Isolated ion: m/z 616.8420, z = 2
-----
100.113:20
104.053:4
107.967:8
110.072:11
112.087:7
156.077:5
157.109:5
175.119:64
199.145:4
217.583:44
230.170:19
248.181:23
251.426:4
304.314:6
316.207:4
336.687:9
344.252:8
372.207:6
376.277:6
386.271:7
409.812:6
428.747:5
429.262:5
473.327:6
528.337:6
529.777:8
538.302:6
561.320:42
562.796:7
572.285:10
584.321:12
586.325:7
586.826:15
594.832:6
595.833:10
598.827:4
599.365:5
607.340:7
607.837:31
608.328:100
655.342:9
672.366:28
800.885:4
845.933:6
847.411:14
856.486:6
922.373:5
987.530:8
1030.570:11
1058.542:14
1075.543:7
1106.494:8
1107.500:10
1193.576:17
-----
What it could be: {"(+229.16)-RGNDAIMAR": "highly likely, 95%"}
Mass error: +2.9 ppm
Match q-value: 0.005
Source protein: Cytoplasmic aconitate hydratase (Aco1, Q63270)
Order not shown by the fragments: G2-D4
What each peak is: prec-NH3(2+) at 608.328, y1 at 175.119, y5 at 561.320, prec-H2O(2+) at 607.837, b4 at 672.366, tag ion at 230.170, y8 at 847.411, b4(2+) at 336.687, b4-NH3 at 655.342, b7 at 987.530, imm R-NH3 at 112.087, b1 at 386.271, b6 at 856.486, b5(2+) at 372.207, y1-H2O at 157.109, b6(2+) at 428.747, imm M at 104.053

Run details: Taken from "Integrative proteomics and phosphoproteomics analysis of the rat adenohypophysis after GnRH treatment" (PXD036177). Derived from Rattus norvegicus. Experimental condition: material: adenohypophysis; multiplexed conditions: negative control and GnRH (gonadorelin) treated. The digesting enzyme was trypsin. Acquisition details: instrument Q Exactive HF, fragmentation HCD.